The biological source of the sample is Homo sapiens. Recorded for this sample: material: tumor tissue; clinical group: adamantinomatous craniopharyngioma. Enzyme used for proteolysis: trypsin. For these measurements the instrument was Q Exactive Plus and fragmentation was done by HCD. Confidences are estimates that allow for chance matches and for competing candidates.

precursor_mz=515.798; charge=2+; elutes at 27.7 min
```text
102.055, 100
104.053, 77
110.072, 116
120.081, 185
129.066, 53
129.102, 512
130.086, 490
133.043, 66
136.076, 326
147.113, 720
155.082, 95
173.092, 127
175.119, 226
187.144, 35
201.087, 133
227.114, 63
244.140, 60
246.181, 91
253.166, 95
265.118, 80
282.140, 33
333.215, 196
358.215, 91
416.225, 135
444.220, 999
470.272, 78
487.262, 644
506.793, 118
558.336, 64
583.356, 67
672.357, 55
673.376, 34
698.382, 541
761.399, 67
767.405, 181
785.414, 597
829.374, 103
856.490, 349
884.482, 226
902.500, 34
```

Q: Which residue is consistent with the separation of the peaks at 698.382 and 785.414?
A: Gap 87.032: serine (S), residue mass 87.032.

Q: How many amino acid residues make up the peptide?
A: Number of residues: 9.

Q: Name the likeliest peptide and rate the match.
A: LRAEIDSVK (prob. 0.99)

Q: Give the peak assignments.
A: {"immonium E": 102.055, "y1-H2O": 129.102, "y1-NH3": 130.086, "y1": 147.113, "internal-AE-CO": 173.092, "internal-AE": 201.087, "y2": 246.181, "b2-NH3": 253.166, "y3": 333.215, "b4": 470.272, "p-H2O²⁺": 506.793, "b5": 583.356, "y6-H2O": 672.357, "b6": 698.382, "y7": 761.399, "b7-H2O": 767.405, "b7": 785.414, "a8": 856.490, "b8": 884.482}